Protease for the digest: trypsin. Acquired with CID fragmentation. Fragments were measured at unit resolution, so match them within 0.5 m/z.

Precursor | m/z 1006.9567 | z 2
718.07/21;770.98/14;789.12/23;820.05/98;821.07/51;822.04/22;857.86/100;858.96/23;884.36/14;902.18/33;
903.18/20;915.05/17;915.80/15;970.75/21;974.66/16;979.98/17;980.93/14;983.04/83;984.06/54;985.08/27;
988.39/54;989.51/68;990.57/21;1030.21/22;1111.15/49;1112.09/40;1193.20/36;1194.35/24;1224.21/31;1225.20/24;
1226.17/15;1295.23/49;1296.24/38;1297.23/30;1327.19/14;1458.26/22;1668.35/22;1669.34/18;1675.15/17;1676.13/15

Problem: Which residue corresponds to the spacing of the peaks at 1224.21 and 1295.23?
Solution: With a residue mass of 71.04, alanine (A) matches the gap of 71.02.

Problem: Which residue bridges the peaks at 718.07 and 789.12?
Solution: The two peaks differ by 71.05; this matches alanine (A), residue mass 71.04.

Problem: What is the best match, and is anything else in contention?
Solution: PSC(+57.02)PLYAIQYPC(+57.02)EVC(+57.02)R
P(correct): 99%

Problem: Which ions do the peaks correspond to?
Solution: 718.07 b_6+; 770.98 b_7-H2O+; 789.12 b_7+; 820.05 y_6+; 821.07 y_6+ M+1; 902.18 b_8+; 903.18 b_8+ M+1; 983.04 y_7+; 984.06 y_7+ M+1; 1030.21 b_9+; 1111.15 y_8+; 1112.09 y_8+ M+1; 1193.20 b_10+; 1194.35 b_10+ M+1; 1224.21 y_9+; 1225.20 y_9+ M+1; 1295.23 y_10+; 1296.24 y_10+ M+1; 1458.26 y_11+; 1668.35 y_13+; 1669.34 y_13+ M+1